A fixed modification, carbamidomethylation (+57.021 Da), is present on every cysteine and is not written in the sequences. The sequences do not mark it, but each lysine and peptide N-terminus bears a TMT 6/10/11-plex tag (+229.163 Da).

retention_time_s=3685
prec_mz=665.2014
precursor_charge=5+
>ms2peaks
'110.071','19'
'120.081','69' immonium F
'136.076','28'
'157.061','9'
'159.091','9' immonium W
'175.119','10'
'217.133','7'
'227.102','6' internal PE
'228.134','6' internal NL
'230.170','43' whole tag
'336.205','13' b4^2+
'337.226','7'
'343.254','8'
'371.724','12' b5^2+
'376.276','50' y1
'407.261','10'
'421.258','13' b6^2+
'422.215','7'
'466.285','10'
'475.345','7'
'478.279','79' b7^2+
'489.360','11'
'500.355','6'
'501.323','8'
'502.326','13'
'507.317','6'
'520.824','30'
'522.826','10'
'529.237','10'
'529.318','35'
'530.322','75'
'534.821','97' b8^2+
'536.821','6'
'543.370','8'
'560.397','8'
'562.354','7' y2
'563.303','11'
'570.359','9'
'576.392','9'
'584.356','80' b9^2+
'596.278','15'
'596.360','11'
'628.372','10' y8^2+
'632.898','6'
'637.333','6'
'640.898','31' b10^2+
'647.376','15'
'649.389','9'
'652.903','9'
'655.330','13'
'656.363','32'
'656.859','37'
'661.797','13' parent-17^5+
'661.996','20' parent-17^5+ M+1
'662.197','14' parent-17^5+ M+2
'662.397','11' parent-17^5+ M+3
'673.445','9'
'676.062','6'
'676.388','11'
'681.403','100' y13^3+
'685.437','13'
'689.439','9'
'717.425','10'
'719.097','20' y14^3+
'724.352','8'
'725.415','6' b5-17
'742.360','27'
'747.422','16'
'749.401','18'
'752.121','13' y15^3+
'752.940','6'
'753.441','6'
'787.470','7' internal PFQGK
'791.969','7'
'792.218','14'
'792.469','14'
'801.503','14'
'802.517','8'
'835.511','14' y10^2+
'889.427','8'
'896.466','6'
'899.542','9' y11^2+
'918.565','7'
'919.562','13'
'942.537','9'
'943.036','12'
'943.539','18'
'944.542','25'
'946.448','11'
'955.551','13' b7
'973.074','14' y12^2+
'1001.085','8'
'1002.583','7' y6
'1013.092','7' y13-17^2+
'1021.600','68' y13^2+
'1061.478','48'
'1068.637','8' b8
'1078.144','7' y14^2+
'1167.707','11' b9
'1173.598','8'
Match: RVGEAVNLVIPFQGKPRPELTWK
Estimated probability: 99%
Alternative assignments: none
Mods: only the fixed ones; Mass error: +0.4 ppm; Explained intensity: 50%; Bond coverage: 14 of 22; Taxon: Mus musculus; Residues whose order the peaks leave open: R1-E4, G14-K15, P16-R17, P18-T21

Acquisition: The specimen is from Mus musculus. Experimental condition: strain: C57BL/6N; sex: male and female mixed in TMT set. Enzymatic digestion was performed using trypsin. Acquisition details: instrument Orbitrap Exploris 240, fragmentation HCD.